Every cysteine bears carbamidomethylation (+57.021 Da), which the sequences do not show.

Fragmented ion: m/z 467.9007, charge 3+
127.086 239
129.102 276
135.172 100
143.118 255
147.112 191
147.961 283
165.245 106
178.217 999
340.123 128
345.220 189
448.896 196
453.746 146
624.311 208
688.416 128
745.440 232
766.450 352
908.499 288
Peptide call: GPDSHYGTK[GG]GLR, 90%
Mods: a diglycine remnant of ubiquitin on K9; Elemental formula: C59H92N20O20; Monoisotopic mass: 1400.6797 Da; Error: +0.4 ppm; Source protein: BTB/POZ domain-containing protein 2 (BTBD2, Q9BX70); Location: 473-484; Taxon: Homo sapiens; Measured neutral mass: 1400.680 Da; Order not fixed by the main ion series: D3-H5, T8-K9, G10-R12
Assignments:
127.086	a2
345.220	y3
448.896	y11+++
624.311	y10++
688.416	y5
745.440	y6
908.499	y7

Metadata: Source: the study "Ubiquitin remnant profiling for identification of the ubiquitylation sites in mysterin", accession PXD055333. The sample was sourced from Homo sapiens. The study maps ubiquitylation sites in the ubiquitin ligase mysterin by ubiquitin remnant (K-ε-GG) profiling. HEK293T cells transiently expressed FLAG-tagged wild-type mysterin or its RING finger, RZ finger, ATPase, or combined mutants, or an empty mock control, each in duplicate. Protease: trypsin. Setup: Orbitrap Fusion Lumos, HCD.